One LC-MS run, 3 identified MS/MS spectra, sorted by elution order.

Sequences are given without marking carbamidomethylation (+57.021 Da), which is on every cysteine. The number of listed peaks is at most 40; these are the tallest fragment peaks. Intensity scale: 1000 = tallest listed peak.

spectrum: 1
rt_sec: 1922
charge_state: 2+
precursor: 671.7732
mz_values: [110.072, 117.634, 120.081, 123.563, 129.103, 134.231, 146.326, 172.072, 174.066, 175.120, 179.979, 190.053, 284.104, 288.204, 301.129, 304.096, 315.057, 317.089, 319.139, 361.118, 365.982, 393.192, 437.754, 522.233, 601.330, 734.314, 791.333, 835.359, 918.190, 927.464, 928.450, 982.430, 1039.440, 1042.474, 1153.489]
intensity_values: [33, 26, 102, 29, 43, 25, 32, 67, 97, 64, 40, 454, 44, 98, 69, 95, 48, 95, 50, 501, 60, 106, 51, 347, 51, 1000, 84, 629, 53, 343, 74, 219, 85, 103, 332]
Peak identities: 120.081 immonium F, 172.072 NG internal, 175.120 y1+, 190.053 b1+, 304.096 b2+, 319.139 y5++, 361.118 b3+, 393.192 y3+, 522.233 y4+, 734.314 y6+, 835.359 y7+, 982.430 y8+, 1039.440 y9+, 1153.489 y10+
Hits:
* (+42.01)-M(+15.99)NGFTPDEMSR: 99%
Intensity explained: 73%
Cleavages seen: 9 of 10
Observed mass: 1341.532 Da
Order taken from the database: M9-S10

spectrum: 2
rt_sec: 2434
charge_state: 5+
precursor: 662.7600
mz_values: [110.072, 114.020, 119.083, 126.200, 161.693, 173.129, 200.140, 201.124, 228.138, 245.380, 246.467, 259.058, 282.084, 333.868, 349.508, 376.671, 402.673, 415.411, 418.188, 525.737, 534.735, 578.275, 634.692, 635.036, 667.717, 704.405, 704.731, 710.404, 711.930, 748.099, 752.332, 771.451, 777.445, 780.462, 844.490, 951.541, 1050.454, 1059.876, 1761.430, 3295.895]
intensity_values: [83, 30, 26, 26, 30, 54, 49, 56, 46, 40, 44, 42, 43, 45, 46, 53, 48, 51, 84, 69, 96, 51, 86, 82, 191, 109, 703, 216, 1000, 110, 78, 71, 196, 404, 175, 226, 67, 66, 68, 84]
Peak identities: 110.072 immonium H, 173.129 SI-CO internal, 201.124 SI internal, 376.671 b6++, 418.188 b7-H2O++, 525.737 b9-H2O++, 534.735 b9++, 634.692 y16+++, 667.717 y17+++, 710.404 y18+++, 711.930 y12++, 748.099 y19+++, 752.332 b6+, 780.462 y13++, 844.490 y14++, 951.541 y16++, 1050.454 b9-H2O+
Hits:
* QTHQQETQSIQVDVQHPALIPVLRPYQR: 90%
Intensity explained: 60%
Cleavages seen: 8 of 27
Observed mass: 3308.764 Da
Order taken from the database: Q1-E6, T7-S9, D13-V14, P17-R28

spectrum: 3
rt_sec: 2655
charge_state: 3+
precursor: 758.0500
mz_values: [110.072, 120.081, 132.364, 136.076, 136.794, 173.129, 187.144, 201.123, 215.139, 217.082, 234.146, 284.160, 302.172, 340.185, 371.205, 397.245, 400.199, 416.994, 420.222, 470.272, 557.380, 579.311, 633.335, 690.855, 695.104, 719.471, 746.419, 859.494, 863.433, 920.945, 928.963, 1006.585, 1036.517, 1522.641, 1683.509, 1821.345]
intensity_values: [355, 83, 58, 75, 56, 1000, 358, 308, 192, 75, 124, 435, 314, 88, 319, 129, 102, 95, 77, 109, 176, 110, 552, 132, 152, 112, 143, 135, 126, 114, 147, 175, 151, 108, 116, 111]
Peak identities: 110.072 immonium H, 120.081 immonium F, 136.076 immonium Y, 173.129 a2+, 187.144 IT-CO internal, 201.123 b2+, 215.139 IT internal, 217.082 SE internal, 234.146 y2+, 284.160 b3-H2O+, 302.172 b3+, 371.205 y3+, 397.245 b4-H2O+, 400.199 YVH internal, 470.272 y4+, 633.335 b6+, 746.419 y6+, 859.494 y7+, 863.433 y15++, 928.963 y16++, 1006.585 y8+
Hits:
* SITLMSSESSNQFLIYVHSK via the M+1 peak: 90%
Intensity explained: 76%
Cleavages seen: 11 of 19
Observed mass: 2271.128 Da (M+1 peak)
Order taken from the database: S1-I2, S7-Q12, I15-Y16, S19-K20

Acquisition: Source organism: Homo sapiens. Digest: trypsin. These are HCD spectra.